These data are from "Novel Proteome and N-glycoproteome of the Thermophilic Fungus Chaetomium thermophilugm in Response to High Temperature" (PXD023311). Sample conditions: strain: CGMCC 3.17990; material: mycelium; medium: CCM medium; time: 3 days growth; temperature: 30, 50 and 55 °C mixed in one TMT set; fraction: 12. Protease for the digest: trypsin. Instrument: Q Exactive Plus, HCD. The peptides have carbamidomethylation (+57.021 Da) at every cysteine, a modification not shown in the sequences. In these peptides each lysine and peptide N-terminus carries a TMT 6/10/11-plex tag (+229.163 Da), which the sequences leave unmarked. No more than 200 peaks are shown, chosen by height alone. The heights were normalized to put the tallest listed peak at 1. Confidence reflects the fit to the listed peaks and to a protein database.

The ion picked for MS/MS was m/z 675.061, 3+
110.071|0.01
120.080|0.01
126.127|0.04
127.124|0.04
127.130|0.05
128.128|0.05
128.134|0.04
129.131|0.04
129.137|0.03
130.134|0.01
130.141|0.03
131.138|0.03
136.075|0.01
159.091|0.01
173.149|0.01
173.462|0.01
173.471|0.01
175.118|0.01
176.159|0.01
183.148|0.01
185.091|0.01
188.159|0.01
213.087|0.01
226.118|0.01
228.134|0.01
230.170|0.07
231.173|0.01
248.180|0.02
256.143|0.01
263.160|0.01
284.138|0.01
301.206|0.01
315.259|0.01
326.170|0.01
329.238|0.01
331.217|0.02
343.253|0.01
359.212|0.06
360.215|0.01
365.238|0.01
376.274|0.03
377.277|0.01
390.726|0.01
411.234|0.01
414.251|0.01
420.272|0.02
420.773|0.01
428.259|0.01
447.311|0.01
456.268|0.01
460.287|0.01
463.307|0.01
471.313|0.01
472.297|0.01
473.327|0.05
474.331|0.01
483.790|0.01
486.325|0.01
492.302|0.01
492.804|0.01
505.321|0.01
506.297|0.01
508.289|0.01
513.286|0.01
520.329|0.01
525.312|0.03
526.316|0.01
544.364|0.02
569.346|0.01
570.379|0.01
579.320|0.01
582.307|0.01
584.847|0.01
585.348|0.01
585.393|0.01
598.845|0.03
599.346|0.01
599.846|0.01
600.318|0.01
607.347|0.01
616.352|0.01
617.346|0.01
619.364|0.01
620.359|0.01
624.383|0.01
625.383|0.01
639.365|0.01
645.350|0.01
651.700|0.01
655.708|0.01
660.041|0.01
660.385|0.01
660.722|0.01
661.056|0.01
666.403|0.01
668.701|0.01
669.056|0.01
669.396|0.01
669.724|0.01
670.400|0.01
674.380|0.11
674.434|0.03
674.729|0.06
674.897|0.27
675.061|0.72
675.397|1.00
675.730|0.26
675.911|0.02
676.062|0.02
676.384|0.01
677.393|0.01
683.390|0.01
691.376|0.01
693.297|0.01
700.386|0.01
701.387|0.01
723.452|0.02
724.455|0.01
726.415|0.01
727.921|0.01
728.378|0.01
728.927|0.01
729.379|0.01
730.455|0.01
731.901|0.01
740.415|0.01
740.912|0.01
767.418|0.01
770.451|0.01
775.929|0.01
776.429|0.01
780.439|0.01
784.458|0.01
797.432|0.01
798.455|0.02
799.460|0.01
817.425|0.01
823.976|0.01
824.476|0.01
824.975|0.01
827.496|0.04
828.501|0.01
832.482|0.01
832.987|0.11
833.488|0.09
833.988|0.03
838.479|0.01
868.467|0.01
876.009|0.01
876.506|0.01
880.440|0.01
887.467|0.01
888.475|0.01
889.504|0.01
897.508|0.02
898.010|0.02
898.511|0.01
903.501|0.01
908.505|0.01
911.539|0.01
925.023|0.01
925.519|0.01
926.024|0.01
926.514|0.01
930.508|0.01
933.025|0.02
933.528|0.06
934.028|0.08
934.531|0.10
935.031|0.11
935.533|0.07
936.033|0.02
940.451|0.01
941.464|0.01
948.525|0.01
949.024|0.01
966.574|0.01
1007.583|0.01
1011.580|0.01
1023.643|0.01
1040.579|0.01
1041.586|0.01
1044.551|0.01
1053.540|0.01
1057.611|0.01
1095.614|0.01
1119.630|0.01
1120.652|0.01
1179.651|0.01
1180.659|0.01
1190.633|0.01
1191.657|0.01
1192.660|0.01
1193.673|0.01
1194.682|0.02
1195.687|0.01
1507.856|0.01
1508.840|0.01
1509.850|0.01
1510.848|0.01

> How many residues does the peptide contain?
13 residues long.

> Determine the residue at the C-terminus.
Lysine, K.

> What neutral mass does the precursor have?
It comes to 2022.161 Da, via (m/z − 1.00728) × 3.

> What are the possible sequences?
1. EPLTQIERPWAPK, probability 0.99

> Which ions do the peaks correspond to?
[(675.397, "prec^3 M+1"), (675.061, "prec^3"), (675.730, "prec^3 M+2"), (832.987, "y12^2"), (833.488, "y12^2 M+1"), (230.170, "cleaved tag"), (359.212, "b1"), (127.130, "tag reporter"), (473.327, "y2"), (128.128, "tag reporter"), (126.127, "tag reporter"), (128.134, "tag reporter"), (129.131, "tag reporter"), (127.124, "tag reporter"), (827.496, "y5"), (129.137, "tag reporter"), (833.988, "y12^2 M+2"), (598.845, "b8^2"), (130.141, "tag reporter"), (131.138, "tag reporter"), (376.274, "y1"), (331.217, "a1"), (676.062, "prec^3 M+3"), (544.364, "y3"), (798.455, "b5"), (599.346, "b8^2 M+1"), (828.501, "y5 M+1"), (492.302, "y6^2"), (1040.579, "b7"), (669.396, "prec-H2O^3 M+1"), (727.921, "y10^2"), (474.331, "y2 M+1"), (911.539, "b6"), (775.929, "b11^2"), (1179.651, "b8-NH3"), (569.346, "b3"), (669.056, "prec-H2O^3"), (740.415, "b10^2"), (824.476, "y12-NH3^2"), (776.429, "b11^2 M+1"), (1180.659, "b8-NH3 M+1"), (1095.614, "y7-NH3"), (799.460, "b5 M+1"), (360.215, "b1 M+1"), (966.574, "y6-NH3"), (492.804, "y6^2 M+1"), (414.251, "y5^2"), (1041.586, "b7 M+1"), (824.975, "y12-NH3^2 M+1"), (159.091, "Imm-W"), (130.134, "tag reporter"), (823.976, "y12-H2O^2"), (784.458, "y11^2"), (231.173, "cleaved tag M+1"), (483.790, "y6-NH3^2"), (377.277, "y1 M+1"), (456.268, "b2"), (740.912, "b10^2 M+1"), (731.901, "b10-NH3^2"), (767.418, "b11-NH3^2"), (599.846, "b8^2 M+2"), (780.439, "b5-H2O")]

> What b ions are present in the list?
b1, b2, b3, b5, b6, b7, b8, b10 and b11.

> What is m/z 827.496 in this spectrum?
m/z 827.496 is assigned as y5, that is, the last 5 residues (PWAPK), charge 1+.

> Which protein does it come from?
NADH dehydrogenase [ubiquinone] 1 alpha subcomplex subunit (CTHT_0027690, G0S775, Chaetomium thermophilum), residues 206 to 218.

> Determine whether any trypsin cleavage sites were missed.
Missed cleavages: none.